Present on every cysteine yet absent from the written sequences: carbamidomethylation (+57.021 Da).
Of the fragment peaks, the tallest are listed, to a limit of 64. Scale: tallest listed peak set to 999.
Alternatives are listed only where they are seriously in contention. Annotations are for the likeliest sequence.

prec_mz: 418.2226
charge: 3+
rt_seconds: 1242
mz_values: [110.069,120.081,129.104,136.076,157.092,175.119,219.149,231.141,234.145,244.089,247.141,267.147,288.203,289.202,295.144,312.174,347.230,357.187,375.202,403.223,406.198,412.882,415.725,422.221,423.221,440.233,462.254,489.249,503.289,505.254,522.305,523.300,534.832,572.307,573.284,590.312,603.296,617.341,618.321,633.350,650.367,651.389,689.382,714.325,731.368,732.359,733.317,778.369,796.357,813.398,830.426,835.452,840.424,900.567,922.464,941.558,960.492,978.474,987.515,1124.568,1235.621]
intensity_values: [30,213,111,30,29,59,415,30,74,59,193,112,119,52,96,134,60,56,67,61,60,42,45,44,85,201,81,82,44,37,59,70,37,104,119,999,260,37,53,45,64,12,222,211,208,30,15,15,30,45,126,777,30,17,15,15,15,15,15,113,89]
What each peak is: 175.119 [y1 +R], 312.174 [y2 +H], 440.233 [y3 +Q], 603.296 [y4 +Y], 731.368 [y5 +Q], 830.426 [y6 +V], 415.725 [y6^2+], 489.249 [y7^2+ +F], 1124.568 [y8 +F], 522.305 [b4], 650.367 [b5 +Q], 295.144 [y2-NH3], 422.221 [y3-H2O], 714.325 [y5-NH3], 633.350 [b5-NH3], 462.254 [b7-H2O^2+], 375.202 [internal FVQ], 110.069 [imm(H)], 120.081 [imm(F)], 136.076 [imm(Y)], 732.359 [y5 13C]
Putative IDs: {"KFFVQYQHR": 0.99}
Mods: none
Monoisotopic mass: 1251.6513 Da
Precursor error: -4.2 ppm
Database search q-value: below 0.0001
Neutral mass: 1251.646 Da

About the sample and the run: The protease here was trypsin.